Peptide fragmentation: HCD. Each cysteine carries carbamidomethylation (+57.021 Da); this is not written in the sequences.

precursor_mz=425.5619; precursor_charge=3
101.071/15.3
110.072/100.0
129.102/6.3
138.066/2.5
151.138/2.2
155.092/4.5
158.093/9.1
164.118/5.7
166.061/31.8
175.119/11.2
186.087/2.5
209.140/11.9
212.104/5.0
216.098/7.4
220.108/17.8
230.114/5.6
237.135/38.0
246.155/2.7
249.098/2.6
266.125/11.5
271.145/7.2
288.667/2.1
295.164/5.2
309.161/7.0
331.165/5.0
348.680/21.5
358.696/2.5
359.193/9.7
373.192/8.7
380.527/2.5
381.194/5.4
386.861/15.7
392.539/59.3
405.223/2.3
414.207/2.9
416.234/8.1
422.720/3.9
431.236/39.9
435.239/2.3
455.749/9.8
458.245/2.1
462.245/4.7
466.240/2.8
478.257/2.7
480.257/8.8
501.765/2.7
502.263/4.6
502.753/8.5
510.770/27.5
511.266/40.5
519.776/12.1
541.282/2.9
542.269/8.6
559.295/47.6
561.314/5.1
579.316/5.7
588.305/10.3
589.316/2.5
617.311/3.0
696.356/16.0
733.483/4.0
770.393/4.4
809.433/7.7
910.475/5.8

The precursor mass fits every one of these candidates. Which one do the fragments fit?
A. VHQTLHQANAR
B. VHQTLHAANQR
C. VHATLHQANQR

Option A. Series b and y, matched ions: 17 for A, 14 for B and 4 for C.

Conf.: 0.99
Annotated peaks:
mz,ion
110.072,H immonium
392.539,y10+++
559.295,y5+
511.266,y9-NH3++
431.236,y4+
237.135,b2+
510.770,y9-H2O++
348.680,y6++
696.356,y6+
101.071,Q immonium
519.776,y9++
209.140,a2+
266.125,HQ internal
175.119,y1+
588.305,y10++
455.749,y8++
158.093,y1-NH3+
480.257,HQTL internal
542.269,y5-NH3+
809.433,y7+
910.475,y8+
230.114,QT internal
561.314,b5-H2O+
212.104,QT-H2O internal
422.720,b7++
414.207,y4-NH3+
466.240,b4+
246.155,y2+
358.696,b6++
186.087,AN internal
405.223,y7++
458.245,b8++